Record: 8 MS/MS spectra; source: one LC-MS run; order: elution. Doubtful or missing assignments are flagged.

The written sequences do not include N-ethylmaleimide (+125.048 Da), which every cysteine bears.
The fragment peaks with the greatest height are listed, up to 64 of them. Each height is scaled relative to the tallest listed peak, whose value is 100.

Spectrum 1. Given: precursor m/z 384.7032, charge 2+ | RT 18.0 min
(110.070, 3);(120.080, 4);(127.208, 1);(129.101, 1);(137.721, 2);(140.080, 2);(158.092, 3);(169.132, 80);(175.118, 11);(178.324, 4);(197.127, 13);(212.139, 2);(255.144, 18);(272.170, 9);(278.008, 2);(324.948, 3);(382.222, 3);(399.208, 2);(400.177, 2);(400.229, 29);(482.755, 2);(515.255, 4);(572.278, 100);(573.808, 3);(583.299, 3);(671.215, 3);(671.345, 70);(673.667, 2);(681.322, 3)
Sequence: PVGDQPR, confident
Precursor mass error: -1.0 ppm | Residues whose order the peaks leave open: none
Labelled peaks:
175.12	y1
272.17	y2
400.23	y3
515.26	y4
572.28	y5
671.35	y6
197.13	b2
158.09	y1-NH3
255.14	y2-NH3
169.13	a2

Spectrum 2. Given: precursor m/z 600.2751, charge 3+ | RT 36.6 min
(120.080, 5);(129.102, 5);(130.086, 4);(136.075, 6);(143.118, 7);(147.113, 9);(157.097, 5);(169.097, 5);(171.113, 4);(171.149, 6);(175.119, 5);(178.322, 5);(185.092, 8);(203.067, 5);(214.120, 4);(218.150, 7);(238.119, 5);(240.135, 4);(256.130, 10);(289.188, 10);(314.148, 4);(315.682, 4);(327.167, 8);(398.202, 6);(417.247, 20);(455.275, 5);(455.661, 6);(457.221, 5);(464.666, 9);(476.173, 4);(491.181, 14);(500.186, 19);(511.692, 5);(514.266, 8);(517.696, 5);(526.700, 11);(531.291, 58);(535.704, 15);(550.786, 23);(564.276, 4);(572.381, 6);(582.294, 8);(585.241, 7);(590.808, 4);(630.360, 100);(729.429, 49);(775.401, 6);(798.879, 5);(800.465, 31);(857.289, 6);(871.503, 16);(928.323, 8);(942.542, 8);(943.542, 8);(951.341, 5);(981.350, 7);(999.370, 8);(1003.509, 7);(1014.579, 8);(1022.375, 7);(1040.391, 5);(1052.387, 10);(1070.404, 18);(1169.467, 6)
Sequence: unidentified

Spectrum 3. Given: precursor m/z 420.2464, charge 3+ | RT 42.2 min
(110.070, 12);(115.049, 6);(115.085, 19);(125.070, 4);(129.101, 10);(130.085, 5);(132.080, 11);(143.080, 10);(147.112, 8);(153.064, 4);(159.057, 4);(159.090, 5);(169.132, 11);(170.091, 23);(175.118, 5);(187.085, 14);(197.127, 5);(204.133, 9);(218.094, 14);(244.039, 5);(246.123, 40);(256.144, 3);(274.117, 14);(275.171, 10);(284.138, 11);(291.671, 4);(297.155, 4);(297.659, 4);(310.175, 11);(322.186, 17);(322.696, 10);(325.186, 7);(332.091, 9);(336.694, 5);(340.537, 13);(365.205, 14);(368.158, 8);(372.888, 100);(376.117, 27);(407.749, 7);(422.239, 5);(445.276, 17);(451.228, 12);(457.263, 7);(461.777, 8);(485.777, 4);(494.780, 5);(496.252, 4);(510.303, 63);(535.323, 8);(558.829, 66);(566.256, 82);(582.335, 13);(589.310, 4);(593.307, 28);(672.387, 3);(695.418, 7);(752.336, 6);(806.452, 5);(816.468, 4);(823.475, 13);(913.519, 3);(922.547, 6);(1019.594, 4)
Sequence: AAPPVQLHGLAGK, confident
Precursor mass error: -1.6 ppm | Residues whose order the peaks leave open: G9-L10
Labelled peaks:
147.11	y1
204.13	y2
275.17	y3
445.28	y5
582.34	y6
291.67	y6²⁺
695.42	y7
823.48	y8
922.55	y9
461.78	y9²⁺
1019.59	y10
510.30	y10²⁺
340.54	y10³⁺
558.83	y11²⁺
372.89	y11³⁺
143.08	b2
129.10	y1-H2O
130.09	y1-NH3
806.45	y8-NH3
125.07	b2-H2O
115.09	a2
325.19	PVQ internal
422.24	PPVQ internal
535.32	PPVQL internal
110.07	Imm-H

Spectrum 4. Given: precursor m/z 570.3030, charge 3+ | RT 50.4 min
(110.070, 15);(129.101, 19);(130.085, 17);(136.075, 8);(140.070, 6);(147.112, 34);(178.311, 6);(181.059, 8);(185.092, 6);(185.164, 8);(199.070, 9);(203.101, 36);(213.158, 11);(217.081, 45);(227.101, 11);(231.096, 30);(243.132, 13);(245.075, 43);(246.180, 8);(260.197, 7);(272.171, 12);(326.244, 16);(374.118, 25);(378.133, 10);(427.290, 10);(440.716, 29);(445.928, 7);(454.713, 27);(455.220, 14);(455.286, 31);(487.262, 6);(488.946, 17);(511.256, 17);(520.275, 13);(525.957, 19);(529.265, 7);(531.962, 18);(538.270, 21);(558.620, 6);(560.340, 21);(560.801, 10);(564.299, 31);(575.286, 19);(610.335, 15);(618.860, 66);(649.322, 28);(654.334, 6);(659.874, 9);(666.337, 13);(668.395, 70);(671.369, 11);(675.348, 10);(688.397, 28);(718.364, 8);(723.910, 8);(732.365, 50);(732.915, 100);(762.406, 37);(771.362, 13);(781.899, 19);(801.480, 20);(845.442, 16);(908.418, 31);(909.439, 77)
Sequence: DEEVARAHLQSLNVK, confident
Precursor mass error: -1.9 ppm | Residues whose order the peaks leave open: A5-A7, S11-L12
Labelled peaks:
147.11	y1
246.18	y2
560.34	y5
688.40	y6
801.48	y7
618.86	y11²⁺
668.40	y12²⁺
732.92	y13²⁺
488.95	y13³⁺
531.96	y14³⁺
245.08	b2
374.12	b3
771.36	b7
908.42	b8
454.71	b8²⁺
511.26	b9²⁺
575.29	b10²⁺
675.35	b12²⁺
732.37	b13²⁺
781.90	b14²⁺
129.10	y1-H2O
130.09	y1-NH3
671.37	y6-NH3
659.87	y12-NH3²⁺
723.91	y13-H2O²⁺
666.34	b12-H2O²⁺
217.08	a2
564.30	precursor-H2O³⁺
110.07	Imm-H

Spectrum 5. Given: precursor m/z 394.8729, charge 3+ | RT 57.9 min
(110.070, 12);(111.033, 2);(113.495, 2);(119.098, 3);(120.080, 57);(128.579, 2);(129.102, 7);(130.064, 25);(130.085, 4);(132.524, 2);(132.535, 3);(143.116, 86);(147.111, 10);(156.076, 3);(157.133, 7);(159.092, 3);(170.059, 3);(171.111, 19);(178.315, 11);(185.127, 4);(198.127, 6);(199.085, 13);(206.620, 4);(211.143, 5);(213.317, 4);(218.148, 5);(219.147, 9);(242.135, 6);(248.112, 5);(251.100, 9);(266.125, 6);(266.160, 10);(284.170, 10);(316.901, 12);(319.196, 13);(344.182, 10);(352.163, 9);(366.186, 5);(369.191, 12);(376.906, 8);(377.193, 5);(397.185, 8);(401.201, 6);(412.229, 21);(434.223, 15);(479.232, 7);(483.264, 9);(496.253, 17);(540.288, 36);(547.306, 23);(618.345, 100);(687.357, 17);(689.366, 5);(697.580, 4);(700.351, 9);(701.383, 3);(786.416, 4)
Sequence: N(-17.03)WLVFGAGAHK, leaning
Labelled peaks:
147.11	y1
284.17	y2
412.23	y4
206.62	y4²⁺
483.26	y5
242.14	y5²⁺
540.29	y6
687.36	y7
344.18	y7²⁺
786.42	y8
397.19	b3
496.25	b4
700.35	b6
129.10	y1-H2O
130.09	y1-NH3
266.16	y2-H2O
479.23	b4-NH3
369.19	a3
266.13	GAH internal
110.07	Imm-H
120.08	Imm-F
159.09	Imm-W

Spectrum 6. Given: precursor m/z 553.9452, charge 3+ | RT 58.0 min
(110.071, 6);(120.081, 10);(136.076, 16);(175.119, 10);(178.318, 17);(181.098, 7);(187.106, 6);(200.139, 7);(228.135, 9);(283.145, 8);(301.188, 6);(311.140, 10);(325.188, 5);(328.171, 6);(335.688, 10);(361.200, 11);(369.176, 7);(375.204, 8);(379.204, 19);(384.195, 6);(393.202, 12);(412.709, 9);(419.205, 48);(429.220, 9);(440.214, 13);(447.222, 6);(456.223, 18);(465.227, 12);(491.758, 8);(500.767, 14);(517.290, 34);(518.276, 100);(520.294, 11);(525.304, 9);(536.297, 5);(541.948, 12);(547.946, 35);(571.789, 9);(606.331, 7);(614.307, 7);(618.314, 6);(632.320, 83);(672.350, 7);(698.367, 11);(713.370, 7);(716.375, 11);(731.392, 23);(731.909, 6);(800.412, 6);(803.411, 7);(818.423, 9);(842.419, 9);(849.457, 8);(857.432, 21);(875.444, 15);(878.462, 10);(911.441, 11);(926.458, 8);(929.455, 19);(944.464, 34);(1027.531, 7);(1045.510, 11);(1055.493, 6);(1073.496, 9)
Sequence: RFDVPTS(-18.01)GSVDGVWR, tentative; RFDVPTSGS(-18.01)VDGVWR, doubtful
From protein: U3 small nucleolar RNA-associated protein 4 (FGENESH: predicted gene_1.695, A0A0K3C5A3)
Labelled peaks for the leading candidate:
175.12	y1
361.20	y2
517.29	y4
632.32	y5
731.39	y6
818.42	y7
875.44	y8
944.46	y9
1045.51	y10
571.79	y11²⁺
419.21	b3
518.28	b4
716.38	b6
393.20	b7²⁺
842.42	b8
929.46	b9
465.23	b9²⁺
614.31	y5-H2O
713.37	y6-H2O
800.41	y7-H2O
857.43	y8-H2O
429.22	y8-H2O²⁺
926.46	y9-H2O
698.37	b6-H2O
384.20	b7-H2O²⁺
412.71	b8-H2O²⁺
911.44	b9-H2O
456.22	b9-H2O²⁺
547.95	precursor-H2O³⁺
120.08	Imm-F

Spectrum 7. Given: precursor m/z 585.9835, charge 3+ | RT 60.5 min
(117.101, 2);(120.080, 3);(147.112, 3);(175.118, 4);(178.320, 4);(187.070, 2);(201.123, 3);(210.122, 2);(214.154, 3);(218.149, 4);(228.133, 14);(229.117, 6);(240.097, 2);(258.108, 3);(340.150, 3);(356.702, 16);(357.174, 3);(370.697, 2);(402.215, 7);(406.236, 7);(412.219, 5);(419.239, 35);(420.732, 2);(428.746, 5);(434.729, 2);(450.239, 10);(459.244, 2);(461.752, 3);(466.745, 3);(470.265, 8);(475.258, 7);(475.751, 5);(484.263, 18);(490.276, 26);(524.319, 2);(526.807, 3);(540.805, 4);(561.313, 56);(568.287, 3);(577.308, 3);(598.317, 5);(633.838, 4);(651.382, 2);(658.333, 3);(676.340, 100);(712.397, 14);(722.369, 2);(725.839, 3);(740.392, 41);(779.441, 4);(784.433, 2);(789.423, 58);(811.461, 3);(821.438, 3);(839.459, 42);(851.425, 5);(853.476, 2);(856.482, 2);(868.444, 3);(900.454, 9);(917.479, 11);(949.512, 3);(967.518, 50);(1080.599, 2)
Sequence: no reliable match

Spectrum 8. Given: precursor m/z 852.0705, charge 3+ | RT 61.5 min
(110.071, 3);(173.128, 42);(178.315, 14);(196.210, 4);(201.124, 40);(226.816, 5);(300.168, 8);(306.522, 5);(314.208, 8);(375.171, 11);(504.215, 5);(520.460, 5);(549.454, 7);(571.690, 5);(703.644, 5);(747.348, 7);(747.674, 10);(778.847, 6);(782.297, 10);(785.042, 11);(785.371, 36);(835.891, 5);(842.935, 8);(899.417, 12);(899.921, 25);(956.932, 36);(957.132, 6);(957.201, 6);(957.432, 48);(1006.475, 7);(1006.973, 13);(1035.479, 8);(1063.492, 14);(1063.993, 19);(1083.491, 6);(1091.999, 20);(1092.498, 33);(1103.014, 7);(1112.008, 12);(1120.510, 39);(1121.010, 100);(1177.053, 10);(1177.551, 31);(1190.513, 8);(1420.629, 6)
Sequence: SLLGGGGVDGAIHSAAGHTLYDECK picked at isotope +1, confident
Residues whose order the peaks leave open: S1-L2, G10-I12, H13-A16, G17-D22, C24-K25
Labelled peaks:
375.17	y2
504.22	y3
1190.51	y9
778.85	y13²⁺
899.42	y16²⁺
956.93	y17²⁺
1006.48	y18²⁺
1063.49	y20²⁺
1092.00	y21²⁺
1120.51	y22²⁺
1177.05	y23²⁺
785.04	y23³⁺
201.12	b2
314.21	b3
1083.49	y21-NH3²⁺
173.13	a2
110.07	Imm-H
785.37	y23³⁺ isotope
899.92	y16²⁺ isotope
957.43	y17²⁺ isotope
1006.97	y18²⁺ isotope
1063.99	y20²⁺ isotope
1092.50	y21²⁺ isotope
1121.01	y22²⁺ isotope
1177.55	y23²⁺ isotope

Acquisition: The study's record names Yarrowia lipolytica and Rhodotorula toruloides. Protease used: trypsin. Dissociation method: HCD.